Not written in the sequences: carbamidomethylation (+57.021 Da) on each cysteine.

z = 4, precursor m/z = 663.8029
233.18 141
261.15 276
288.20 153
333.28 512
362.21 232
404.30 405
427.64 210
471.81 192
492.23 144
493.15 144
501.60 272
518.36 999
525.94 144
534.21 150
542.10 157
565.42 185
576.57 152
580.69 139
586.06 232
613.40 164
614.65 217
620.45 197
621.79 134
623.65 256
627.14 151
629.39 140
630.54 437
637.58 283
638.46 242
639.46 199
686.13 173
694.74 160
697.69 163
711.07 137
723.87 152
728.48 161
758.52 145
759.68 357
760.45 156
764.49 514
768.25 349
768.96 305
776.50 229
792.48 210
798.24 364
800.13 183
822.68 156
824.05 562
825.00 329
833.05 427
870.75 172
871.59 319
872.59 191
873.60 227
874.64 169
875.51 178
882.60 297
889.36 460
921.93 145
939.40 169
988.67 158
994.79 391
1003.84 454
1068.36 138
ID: LFTPTNSQVEEEDKEEEENATGR, 99%
PTMs: none
Chemical formula: C109H170N30O47
Calculated monoisotopic mass: 2651.1835 Da
Backbone bonds with an ion: 10 of 22
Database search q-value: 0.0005
From protein: Rab11 family-interacting protein 5 (Rab11fip5, Q6ZQ33)
Protein positions: 919-941
Order taken from the database: L1-F2, P4-Q8, E11-E16, T21-R23
What each peak is: 518.36 [y5], 764.49 [y20^3], 333.28 [y3], 889.36 [b8], 1003.84 [b17^2], 833.05 [y14^2], 404.30 [y4], 798.24 [y21^3], 768.25 [y13^2], 871.59 [b8-18], 882.60 [y15^2], 261.15 [b2], 362.21 [b3], 776.50 [y7], 872.59 [b8-18 isotope], 988.67 [b9], 233.18 [a2], 629.39 [y6-18], 1068.36 [b18^2]

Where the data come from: The study's record names Mus musculus and Rattus norvegicus. Experimental condition: material: brain membrane fraction; treatment: affinity purification with anti-NRX1A; method: Orbitrap Elite, CID top10. Proteolysis was carried out with trypsin. The fragment scans are low resolution (about ±0.5 m/z).